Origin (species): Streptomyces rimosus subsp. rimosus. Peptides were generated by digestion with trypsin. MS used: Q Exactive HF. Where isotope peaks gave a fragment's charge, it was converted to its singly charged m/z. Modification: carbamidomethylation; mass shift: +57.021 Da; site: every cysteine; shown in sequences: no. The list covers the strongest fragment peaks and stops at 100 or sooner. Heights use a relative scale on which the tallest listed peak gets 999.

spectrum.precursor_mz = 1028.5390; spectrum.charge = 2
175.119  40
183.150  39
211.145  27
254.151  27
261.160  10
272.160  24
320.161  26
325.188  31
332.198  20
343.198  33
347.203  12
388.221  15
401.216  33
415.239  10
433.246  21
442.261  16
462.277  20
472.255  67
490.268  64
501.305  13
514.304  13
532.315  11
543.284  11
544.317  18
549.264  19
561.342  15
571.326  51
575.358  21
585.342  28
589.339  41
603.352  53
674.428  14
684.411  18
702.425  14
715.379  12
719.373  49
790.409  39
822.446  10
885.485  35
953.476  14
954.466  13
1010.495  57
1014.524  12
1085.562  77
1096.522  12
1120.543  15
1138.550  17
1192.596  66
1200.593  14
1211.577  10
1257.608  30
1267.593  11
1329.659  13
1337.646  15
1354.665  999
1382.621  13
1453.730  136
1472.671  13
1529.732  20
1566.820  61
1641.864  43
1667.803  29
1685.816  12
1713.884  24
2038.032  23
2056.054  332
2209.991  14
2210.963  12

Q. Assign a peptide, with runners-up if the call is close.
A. GITAFLVPGDAEGLTAAAPER
Assignment confidence: almost certain
Alternatives: n/a

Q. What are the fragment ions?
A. y(14) at 1354.665, y(15) at 1453.730, y(11) at 1085.562, y(4) at 472.255, b(5) at 490.268, y(16) at 1566.820, b(6) at 603.352, y(1) at 175.119, y(9) at 885.485, y(3) at 401.216, b(4) at 343.198, b(4)-18 at 325.188, y(13) at 1257.608, b(6)-18 at 585.342, b(3)-18 at 254.151, internal TAF at 320.161, y(17) at 1713.884, b(3) at 272.160, internal ITAF at 433.246, a(6) at 575.358, internal AFL at 332.198, b(7)-18 at 684.411, y(14)-17 at 1337.646, y(12) at 1200.593, b(7) at 702.425, a(7) at 674.428, y(10) at 1014.524, y(7) at 715.379, y(5) at 543.284, internal FL at 261.160

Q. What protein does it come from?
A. Acyl-CoA dehydrogenase (acdA1, A0ABY3YTN0), residues 187 to 207.

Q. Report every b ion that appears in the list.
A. b3, b4, b5, b6 and b7.

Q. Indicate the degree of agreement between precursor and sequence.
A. Error -0.1 ppm vs. calculated m/z 1028.5391.